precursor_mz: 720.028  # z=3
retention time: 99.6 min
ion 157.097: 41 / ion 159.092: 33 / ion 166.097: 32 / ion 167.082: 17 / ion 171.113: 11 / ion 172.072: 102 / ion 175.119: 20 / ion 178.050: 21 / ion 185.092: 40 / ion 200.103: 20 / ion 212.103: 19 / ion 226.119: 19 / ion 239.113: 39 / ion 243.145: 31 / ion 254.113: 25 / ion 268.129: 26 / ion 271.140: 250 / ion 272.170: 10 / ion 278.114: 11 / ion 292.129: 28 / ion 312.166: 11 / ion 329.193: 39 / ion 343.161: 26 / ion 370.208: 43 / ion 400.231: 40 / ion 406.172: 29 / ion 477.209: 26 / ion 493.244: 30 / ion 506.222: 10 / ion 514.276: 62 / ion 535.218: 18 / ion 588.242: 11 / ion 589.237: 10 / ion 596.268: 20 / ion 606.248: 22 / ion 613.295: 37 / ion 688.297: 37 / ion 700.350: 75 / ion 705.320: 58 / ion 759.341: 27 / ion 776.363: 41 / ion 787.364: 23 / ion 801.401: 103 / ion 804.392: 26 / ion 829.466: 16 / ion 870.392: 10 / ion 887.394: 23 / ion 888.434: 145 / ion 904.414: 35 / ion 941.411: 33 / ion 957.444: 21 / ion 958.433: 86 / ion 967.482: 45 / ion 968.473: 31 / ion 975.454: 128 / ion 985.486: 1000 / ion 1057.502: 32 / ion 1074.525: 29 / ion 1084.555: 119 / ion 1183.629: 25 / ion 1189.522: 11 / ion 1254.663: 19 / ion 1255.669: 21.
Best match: NGVVENYQAVVPSTWNAGPR
Chance of being right: 99%
Could also be: nothing close
Modifications: none
Elemental formula: C95H144N28O30
Theoretical neutral mass: 2157.0603 Da
Share of listed intensity explained: 87%
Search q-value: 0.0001
Neutral mass: 2157.062 Da
Order taken from the database: N1-G2, E5-N6
Annotation: 175.119 = y1; 272.170 = y2; 329.193 = y3; 400.231 = y4; 514.276 = y5; 700.350 = y6; 801.401 = y7; 888.434 = y8; 985.486 = y9; 493.244 = y9(2+); 1084.555 = y10; 1183.629 = y11; 1254.663 = y12; 172.072 = b2; 271.140 = b3; 370.208 = b4; 613.295 = b6; 776.363 = b7; 904.414 = b8; 975.454 = b9; 1074.525 = b10; 312.166 = y3-17; 967.482 = y9-18; 254.113 = b3-17; 596.268 = b6-17; 887.394 = b8-17; 957.444 = b9-18; 958.433 = b9-17; 1057.502 = b10-17; 243.145 = a3; 157.097 = int(GV); 167.082 = int(PS-18); 171.113 = int(AV); 185.092 = int(PS); 200.103 = int(QA); 226.119 = int(AGP); 278.114 = int(NY); 292.129 = int(YQ); 343.161 = int(VEN); 406.172 = int(NYQ); 477.209 = int(NYQA); 506.222 = int(VENY); 535.218 = int(ENYQ); 159.092 = imm. W; 1255.669 = y12 M+1

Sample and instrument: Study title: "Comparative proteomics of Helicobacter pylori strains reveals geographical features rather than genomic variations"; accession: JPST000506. Sample details: organism: Helicobacter pylori. The proteins underwent trypsin digestion.